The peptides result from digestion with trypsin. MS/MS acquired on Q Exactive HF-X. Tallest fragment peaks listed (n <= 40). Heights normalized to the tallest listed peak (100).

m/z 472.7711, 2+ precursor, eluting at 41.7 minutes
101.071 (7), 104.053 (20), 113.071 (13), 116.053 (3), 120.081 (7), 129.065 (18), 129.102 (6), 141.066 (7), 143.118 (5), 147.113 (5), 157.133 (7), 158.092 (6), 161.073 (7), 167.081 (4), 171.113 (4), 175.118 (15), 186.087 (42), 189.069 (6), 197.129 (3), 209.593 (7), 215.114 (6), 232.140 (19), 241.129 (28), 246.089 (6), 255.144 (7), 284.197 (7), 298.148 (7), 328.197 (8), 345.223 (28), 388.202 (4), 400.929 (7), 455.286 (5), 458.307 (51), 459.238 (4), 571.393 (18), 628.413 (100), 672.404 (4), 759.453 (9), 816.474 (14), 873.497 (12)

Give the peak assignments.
[(175.118, "y1 +R"), (232.140, "y2 +G"), (345.223, "y3 +L"), (458.307, "y4 +I"), (571.393, "y5 +L"), (628.413, "y6 +G"), (759.453, "y7 +M"), (816.474, "y8 +G"), (873.497, "y9 +G"), (129.065, "b2 +AG"), (186.087, "b3 +G"), (215.114, "y2-NH3"), (328.197, "y3-NH3"), (101.071, "a2"), (158.092, "a3"), (143.118, "int. GL-CO"), (161.073, "int. GM-CO"), (171.113, "int. GL"), (189.069, "int. GM"), (246.089, "int. GGM"), (284.197, "int. GLI"), (104.053, "immonium M")]

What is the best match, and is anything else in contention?
AGGMGLILGR (99%)

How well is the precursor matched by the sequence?
Error in ppm: +0.3 (calculated m/z 472.7709).

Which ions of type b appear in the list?
b2 and b3.

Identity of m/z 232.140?
The identity of the m/z 232.140 peak is y2: the last 2 residues (GR), charge 1+.